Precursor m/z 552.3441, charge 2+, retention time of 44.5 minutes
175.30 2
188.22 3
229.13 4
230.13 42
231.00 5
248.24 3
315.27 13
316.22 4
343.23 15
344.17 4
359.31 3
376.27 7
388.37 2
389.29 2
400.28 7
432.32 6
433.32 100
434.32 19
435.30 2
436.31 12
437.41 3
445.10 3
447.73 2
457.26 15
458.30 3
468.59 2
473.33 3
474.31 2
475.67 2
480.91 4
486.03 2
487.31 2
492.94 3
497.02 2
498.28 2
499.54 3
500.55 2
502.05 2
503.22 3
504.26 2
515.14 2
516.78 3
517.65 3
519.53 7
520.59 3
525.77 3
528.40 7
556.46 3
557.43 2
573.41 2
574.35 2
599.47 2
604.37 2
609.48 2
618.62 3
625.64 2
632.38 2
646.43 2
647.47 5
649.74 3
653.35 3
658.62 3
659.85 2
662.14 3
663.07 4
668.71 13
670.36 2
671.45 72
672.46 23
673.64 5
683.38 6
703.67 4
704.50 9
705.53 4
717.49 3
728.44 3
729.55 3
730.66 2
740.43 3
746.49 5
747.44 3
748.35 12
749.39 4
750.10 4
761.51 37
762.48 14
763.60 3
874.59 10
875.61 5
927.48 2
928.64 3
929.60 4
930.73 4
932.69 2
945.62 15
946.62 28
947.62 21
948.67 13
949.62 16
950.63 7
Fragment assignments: 376.27: y1 +K[TMT6plex], 433.32: y2 +G, 647.47: y4 +VD, 704.50: y5 +G, 761.51: y6 +G, 343.23: b1 +[TMT6plex]-I, 400.28: b2 +G, 457.26: b3 +G, 556.46: b4 +V, 671.45: b5 +D, 728.44: b6 +G, 359.31: y1-NH3, 653.35: b5-H2O, 315.27: a1, 434.32: y2 M+1, 458.30: b3 M+1, 672.46: b5 M+1, 705.53: y5 M+1, 762.48: y6 M+1
Call: [TMT6plex]-IGGVDGK[TMT6plex] - almost certain
Mods: a TMT 6/10/11-plex tag on the N-terminus and a TMT 6/10/11-plex tag on K7; Elemental formula: C43[13C]8H88N10[15N]2O14; Theoretical neutral mass: 1102.6752 Da; Precursor error: -1.4 ppm; Bond coverage: 6 of 6; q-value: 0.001

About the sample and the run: Sample: Pelagomonas calceolata. Conditions of this sample: strain: CCMP1756; material: cells; medium: Aquil synthetic seawater; mixed conditions: iron replete, deplete and resupply at high and low light, day and night, plus pooled reference; fraction: 10. For digestion, trypsin was used. Setup: LTQ Orbitrap Velos, CID. MS2 resolution: low (0.5 m/z tolerance).